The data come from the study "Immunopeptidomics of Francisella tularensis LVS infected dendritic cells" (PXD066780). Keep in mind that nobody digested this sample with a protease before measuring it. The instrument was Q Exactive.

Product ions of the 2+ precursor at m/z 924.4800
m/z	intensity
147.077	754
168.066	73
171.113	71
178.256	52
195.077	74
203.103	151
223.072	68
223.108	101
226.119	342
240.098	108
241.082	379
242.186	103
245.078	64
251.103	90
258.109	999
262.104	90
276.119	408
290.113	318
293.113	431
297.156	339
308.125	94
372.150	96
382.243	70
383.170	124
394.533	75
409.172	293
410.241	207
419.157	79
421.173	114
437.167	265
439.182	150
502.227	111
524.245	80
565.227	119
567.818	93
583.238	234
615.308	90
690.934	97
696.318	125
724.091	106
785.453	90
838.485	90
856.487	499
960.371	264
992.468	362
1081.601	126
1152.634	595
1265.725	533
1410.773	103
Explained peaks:
147.077 y1
276.119 y2
439.182 y3
583.238 y5
696.318 y6
992.468 y9
242.186 b2
785.453 b7
856.487 b8
1081.601 b10
1152.634 b11
1265.725 b12
258.109 y2-18
421.173 y3-18
565.227 y5-18
838.485 b8-18
567.818 b11-18^2
171.113 internal IG
203.103 internal TT
223.108 internal SY-28
226.119 internal PQ
251.103 internal SY
290.113 internal GSY-18
293.113 internal YE
297.156 internal APQ
308.125 internal GSY
410.241 internal PQAI
437.167 internal GSYE
Likeliest peptide: IKINTTNAPQAIGSYEQ, confident, 99%
Mods: none
Chemical formula: C80H130N22O28
Theoretical neutral mass: 1846.9425 Da
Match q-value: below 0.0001
Species: Francisella tularensis